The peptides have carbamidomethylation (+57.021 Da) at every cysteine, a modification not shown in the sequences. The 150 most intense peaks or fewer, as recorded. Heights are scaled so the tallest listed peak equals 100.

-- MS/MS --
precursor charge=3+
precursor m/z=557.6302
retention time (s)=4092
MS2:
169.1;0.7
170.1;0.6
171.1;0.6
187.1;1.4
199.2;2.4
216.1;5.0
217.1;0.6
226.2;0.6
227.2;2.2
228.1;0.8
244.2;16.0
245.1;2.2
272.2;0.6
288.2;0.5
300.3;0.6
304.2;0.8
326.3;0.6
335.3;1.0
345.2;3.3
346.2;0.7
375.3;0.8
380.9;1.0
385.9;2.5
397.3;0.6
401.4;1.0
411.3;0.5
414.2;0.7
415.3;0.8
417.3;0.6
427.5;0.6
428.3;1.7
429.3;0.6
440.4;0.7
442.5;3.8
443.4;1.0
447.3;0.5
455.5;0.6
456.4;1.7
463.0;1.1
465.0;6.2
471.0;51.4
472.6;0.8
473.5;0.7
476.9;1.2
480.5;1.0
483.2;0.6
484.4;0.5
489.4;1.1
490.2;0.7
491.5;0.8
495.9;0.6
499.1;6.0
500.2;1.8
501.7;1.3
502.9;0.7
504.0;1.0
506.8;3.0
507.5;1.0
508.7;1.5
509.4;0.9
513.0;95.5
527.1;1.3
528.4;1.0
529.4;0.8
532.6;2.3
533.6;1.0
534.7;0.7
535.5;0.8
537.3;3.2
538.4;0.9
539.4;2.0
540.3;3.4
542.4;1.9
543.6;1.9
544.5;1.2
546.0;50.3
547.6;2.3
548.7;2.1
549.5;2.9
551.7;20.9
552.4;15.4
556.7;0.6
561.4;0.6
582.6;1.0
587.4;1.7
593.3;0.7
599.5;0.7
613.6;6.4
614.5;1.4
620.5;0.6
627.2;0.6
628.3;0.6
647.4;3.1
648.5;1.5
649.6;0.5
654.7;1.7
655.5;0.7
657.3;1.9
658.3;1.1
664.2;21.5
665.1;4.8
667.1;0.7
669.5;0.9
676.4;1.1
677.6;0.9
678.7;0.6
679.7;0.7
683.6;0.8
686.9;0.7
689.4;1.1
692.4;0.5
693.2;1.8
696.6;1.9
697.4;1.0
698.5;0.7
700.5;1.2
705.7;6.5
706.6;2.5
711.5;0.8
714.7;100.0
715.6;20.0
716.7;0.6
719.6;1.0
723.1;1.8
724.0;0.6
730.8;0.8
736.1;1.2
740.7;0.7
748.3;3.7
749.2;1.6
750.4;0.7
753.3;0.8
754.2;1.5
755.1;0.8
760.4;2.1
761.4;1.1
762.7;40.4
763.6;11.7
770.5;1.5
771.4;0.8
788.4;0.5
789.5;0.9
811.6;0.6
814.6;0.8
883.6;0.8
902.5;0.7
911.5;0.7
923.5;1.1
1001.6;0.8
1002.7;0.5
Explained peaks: 216.1 is a2, 244.2 is b2, 345.2 is b3, 499.1 is y8 2+, 551.7 is p-H2O 3+, 613.6 is y10 2+, 664.2 is y11 2+, 714.7 is y12 2+
Likeliest peptide: GWTTNDLLTHMLLR (confidence 99%)
PTMs: none; Explained intensity: 28%; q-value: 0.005; Protein: TIGR03085 family protein (H641_01783, U1FEH4); Residues: 28-41; Taxon: Cutibacterium granulosum; Precursor neutral mass: 1669.869 Da

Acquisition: The sample originates from Cutibacterium granulosum DSM 20700. The digestion used trypsin. MS instrument: Orbitrap Fusion Lumos | fragmentation: CID. Low-resolution MS/MS; allow 0.5 m/z on fragment masses.